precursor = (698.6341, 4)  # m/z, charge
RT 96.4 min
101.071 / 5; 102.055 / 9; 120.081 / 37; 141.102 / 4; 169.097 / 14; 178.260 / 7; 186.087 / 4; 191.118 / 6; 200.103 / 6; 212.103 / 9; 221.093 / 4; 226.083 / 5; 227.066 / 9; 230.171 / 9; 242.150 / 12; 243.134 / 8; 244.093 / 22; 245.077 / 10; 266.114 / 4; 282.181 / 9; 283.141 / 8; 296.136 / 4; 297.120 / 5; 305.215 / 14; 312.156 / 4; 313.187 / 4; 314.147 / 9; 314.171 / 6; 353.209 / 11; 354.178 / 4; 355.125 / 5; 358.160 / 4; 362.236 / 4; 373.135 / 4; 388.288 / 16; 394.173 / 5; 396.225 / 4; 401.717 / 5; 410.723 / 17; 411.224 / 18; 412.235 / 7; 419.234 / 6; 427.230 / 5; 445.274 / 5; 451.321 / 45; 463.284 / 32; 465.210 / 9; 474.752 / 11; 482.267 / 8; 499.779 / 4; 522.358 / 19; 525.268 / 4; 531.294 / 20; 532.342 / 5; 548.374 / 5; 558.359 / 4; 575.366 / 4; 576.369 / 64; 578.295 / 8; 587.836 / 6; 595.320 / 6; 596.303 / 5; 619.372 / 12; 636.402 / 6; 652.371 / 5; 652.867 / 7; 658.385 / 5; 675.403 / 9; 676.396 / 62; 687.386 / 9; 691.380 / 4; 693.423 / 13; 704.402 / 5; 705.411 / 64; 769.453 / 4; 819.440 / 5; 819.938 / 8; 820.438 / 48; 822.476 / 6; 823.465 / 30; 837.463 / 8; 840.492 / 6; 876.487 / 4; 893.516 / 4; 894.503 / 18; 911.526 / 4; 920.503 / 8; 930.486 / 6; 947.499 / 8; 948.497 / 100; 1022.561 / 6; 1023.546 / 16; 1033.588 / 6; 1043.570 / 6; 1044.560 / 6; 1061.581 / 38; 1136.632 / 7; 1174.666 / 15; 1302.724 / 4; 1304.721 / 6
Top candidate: no peptide assigned
Precursor neutral mass: 2790.507 Da

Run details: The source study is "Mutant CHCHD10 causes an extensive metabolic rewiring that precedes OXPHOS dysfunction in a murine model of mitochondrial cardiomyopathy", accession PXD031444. In terms of species, the sample is from Mus musculus. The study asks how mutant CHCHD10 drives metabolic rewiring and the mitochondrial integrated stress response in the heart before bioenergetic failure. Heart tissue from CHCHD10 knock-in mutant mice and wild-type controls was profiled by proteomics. Heart tissue was minced, homogenized and lysed in 9 M urea, 50 mM Tris pH 8 with phosphatase and protease inhibitors. LC-MS/MS was run on an Orbitrap Fusion Lumos. Conditions of this sample: material: heart. The peptides come from proteins digested with trypsin. Spectra from Orbitrap Fusion Lumos, fragmentation method HCD.